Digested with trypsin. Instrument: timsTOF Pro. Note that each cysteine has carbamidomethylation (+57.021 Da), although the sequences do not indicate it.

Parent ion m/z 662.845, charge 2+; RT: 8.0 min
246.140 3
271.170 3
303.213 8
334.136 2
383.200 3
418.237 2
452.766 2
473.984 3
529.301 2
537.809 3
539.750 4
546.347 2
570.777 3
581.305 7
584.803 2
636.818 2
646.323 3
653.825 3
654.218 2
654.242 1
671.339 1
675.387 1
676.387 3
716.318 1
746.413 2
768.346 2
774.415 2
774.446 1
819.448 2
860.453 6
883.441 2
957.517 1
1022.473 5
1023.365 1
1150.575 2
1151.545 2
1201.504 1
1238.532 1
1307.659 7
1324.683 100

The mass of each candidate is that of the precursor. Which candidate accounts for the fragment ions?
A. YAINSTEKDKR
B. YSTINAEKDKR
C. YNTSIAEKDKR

B, i.e. YSTINAEKDKR.

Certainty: firm
Fragment ions: y2 = 303.21, b3-H2O = 334.14, y3 = 418.24, y4-NH3 = 529.30, y9++ = 537.81, y10++ = 581.31, y5 = 675.39, y6 = 746.41, y7 = 860.45, b9 = 1022.47, b10 = 1150.58, precursor = 1324.68